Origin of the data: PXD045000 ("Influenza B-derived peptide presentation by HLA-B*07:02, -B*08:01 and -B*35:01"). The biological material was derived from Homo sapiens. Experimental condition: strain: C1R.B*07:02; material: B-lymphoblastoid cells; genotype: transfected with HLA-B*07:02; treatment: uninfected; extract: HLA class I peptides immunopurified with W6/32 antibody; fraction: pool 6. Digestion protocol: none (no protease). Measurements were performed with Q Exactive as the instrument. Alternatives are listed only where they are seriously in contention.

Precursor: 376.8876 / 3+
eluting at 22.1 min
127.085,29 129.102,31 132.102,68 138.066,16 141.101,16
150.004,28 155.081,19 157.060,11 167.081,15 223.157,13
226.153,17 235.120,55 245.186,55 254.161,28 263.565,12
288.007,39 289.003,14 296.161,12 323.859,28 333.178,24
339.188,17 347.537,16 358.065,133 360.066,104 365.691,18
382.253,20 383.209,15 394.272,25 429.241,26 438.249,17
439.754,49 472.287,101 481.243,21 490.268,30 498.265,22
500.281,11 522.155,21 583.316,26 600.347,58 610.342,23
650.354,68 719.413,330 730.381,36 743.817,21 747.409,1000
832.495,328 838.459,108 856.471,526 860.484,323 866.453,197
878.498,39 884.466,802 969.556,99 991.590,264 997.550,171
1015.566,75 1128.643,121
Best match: HPKRPMHIL (99%)
PTMs: none
Calculated mass: 1127.6386 Da
From protein: U3 small nucleolar RNA-associated protein 4 homolog (UTP4, Q969X6)
Order not shown by the fragments: K3-R4, P5-M6
Peak identities:
- y1, 132.102
- b2, 235.120
- y2, 245.186
- int(RP), 254.161
- b6-NH3++, 365.691
- b8-H2O++, 490.268
- y5, 610.342
- a6, 719.413
- b6-NH3, 730.381
- b6, 747.409
- a7, 856.471
- b7-H2O, 866.453
- b7, 884.466
- a8, 969.556
- y8, 991.590
- b8, 997.550
- p, 1128.643